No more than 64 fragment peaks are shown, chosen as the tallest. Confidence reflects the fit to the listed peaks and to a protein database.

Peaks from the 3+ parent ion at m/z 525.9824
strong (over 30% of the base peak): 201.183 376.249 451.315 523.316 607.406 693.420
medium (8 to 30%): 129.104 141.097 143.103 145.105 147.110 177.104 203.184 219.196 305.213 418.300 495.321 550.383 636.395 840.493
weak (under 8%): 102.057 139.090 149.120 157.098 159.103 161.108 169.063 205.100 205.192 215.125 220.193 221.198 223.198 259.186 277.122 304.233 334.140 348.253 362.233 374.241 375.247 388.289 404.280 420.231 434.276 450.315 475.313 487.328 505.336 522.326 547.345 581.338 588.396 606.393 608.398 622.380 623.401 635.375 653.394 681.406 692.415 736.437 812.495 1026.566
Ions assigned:
  451.315 y(1)+
  693.420 b(4)+
  523.316 b(2)+
  376.249 b(1)+
  607.406 y(3)+
  305.213 intact tag
  636.395 b(3)+
  495.321 a(2)+
  840.493 b(5)+
  550.383 y(2)+
  736.437 y(4)+
  348.253 a(1)+
  608.398 a(3)+
  1026.566 b(7)+
  334.140 int. GFE
  812.495 a(5)+
Top hit: [iTRAQ8plex]-AFIGFEGVK[iTRAQ8plex]
Certainty: very high
Precursor error: -1.8 ppm; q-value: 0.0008; Neutral mass: 1574.925 Da; Residues whose order the peaks leave open: none

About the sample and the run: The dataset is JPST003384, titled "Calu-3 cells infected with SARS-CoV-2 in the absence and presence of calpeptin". The sample derives from Homo sapiens. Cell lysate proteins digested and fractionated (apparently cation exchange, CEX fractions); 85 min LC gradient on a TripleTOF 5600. Sample conditions: strain: Calu-3; material: cells. The peptides result from digestion with trypsin. These spectra were measured on TripleTOF 5600.